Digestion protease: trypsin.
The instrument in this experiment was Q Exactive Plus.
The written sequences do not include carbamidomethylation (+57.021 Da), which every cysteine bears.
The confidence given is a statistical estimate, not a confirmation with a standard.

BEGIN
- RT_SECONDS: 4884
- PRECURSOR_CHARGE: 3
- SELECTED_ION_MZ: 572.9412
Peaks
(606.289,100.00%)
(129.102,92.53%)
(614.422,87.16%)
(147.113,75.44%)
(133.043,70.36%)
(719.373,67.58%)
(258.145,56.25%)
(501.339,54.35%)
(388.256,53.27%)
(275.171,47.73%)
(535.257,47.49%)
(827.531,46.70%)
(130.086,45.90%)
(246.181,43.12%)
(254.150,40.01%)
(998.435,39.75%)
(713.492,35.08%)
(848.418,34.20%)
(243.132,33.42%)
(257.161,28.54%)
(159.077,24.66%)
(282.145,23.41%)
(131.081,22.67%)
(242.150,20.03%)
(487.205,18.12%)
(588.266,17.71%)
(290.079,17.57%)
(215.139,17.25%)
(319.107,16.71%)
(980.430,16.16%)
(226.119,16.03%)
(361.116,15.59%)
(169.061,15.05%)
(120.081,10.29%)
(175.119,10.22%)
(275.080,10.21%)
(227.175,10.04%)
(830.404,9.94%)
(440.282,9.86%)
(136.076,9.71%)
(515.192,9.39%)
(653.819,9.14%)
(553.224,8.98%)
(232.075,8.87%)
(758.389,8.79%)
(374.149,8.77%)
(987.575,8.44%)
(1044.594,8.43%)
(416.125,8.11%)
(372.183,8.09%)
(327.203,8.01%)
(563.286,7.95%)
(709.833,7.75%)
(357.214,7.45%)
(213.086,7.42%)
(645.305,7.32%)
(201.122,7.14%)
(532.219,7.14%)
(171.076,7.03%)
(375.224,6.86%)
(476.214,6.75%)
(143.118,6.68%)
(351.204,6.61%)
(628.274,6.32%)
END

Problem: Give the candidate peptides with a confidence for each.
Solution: (-17.03)-QGLETDNKELACEVK
Confidence: almost certain, 99%

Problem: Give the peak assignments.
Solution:
| m/z | ion |
|---|---|
| 129.102 | y1-H2O |
| 130.086 | y1-NH3 |
| 133.043 | imm C(cam) |
| 147.113 | y1 |
| 169.061 | b2 |
| 246.181 | y2 |
| 254.150 | a3 |
| 282.145 | b3 |
| 357.214 | y3-H2O |
| 361.116 | internal ACE |
| 375.224 | y3 |
| 535.257 | y4 |
| 606.289 | y5 |
| 645.305 | y11-NH3++ |
| 653.819 | y11++ |
| 709.833 | y12-NH3++ |
| 719.373 | y6 |
| 830.404 | y7-H2O |
| 848.418 | y7 |
| 980.430 | b9-H2O |
| 998.435 | b9 |

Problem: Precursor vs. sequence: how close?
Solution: A theoretical m/z of 572.9418 puts the error at -1.1 ppm.